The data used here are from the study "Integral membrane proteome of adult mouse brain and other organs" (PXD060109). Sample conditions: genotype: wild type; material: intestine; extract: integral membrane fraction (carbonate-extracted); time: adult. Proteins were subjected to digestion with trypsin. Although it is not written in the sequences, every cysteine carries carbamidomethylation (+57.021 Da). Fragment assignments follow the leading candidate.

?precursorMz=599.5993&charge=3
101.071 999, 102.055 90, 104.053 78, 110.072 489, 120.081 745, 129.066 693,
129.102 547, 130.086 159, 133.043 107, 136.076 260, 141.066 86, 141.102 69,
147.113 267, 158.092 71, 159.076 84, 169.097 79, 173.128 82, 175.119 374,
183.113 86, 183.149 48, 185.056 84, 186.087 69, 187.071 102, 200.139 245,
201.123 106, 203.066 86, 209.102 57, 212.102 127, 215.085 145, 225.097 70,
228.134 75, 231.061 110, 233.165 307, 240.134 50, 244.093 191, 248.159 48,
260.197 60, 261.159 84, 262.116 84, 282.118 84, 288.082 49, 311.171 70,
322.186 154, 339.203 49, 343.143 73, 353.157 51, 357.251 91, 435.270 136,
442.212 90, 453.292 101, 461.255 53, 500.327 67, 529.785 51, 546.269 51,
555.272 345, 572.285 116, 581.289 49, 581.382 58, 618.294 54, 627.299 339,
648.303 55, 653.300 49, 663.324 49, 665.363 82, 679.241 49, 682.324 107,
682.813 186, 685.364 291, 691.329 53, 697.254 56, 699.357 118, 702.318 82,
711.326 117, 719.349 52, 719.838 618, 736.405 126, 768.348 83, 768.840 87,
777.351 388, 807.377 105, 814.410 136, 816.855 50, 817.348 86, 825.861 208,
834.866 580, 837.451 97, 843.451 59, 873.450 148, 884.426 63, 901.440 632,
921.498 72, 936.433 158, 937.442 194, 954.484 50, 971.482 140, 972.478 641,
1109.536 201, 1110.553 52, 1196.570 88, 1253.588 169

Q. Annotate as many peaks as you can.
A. 175.119 y1 | 322.186 y2 | 435.270 y3 | 685.364 y5 | 814.410 y6 | 901.440 y7 | 972.478 y8 | 1109.536 y9 | 555.272 y9 2+ | 1196.570 y10 | 1253.588 y11 | 627.299 y11 2+ | 691.329 y12 2+ | 719.838 y13 2+ | 777.351 y14 2+ | 834.866 y15 2+ | 129.066 b2 | 244.093 b3 | 158.092 y1-NH3 | 546.269 y9-H2O 2+ | 618.294 y11-H2O 2+ | 682.324 y12-H2O 2+ | 682.813 y12-NH3 2+ | 711.326 y13-NH3 2+ | 768.348 y14-H2O 2+ | 768.840 y14-NH3 2+ | 825.861 y15-H2O 2+ | 101.071 a2 | 141.066 internal-AS-H2O | 159.076 internal-AS | 186.087 internal-GQ | 187.071 internal-AD | 203.066 internal-DD-CO | 209.102 internal-HA | 225.097 internal-SH | 231.061 internal-DD | 233.165 internal-LF-CO | 261.159 internal-LF | 282.118 internal-GSH | 288.082 internal-DDG | 353.157 internal-GSHA | 102.055 E immonium | 110.072 H immonium | 120.081 F immonium | 136.076 Y immonium

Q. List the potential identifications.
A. GADDGQGSHASESYLFR
Confidence: secure